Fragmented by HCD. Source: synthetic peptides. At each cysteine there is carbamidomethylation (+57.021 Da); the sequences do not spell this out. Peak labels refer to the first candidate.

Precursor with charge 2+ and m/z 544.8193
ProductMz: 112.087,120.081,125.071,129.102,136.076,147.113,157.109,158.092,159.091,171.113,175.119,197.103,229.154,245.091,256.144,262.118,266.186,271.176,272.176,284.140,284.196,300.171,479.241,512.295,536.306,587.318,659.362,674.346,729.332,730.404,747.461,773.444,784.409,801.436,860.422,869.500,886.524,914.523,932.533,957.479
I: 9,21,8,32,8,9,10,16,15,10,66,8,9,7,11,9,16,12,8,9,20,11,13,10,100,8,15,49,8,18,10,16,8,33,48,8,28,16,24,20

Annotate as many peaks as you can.
112.087 = R-NH3 immonium; 120.081 = F immonium; 157.109 = y1-H2O; 158.092 = y1-NH3; 171.113 = internal GL; 175.119 = y1; 197.103 = b2-NH3; 271.176 = y2-NH3; 512.295 = b5; 536.306 = p-NH3^2; 659.362 = b6; 730.404 = b7; 747.461 = y7; 773.444 = a8; 784.409 = b8-NH3; 801.436 = b8; 886.524 = a9; 914.523 = b9; 932.533 = y9

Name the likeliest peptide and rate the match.
RGQGLFAALR
ID confidence: near certain, 99%
Alternatives: n/a

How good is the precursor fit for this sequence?
The m/z calculates to 544.8198, so the error is -0.9 ppm.

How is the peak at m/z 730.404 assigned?
The identity of the m/z 730.404 peak is b7: the first 7 residues (RGQGLFA), charge 1+.

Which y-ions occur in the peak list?
y1, y7 and y9.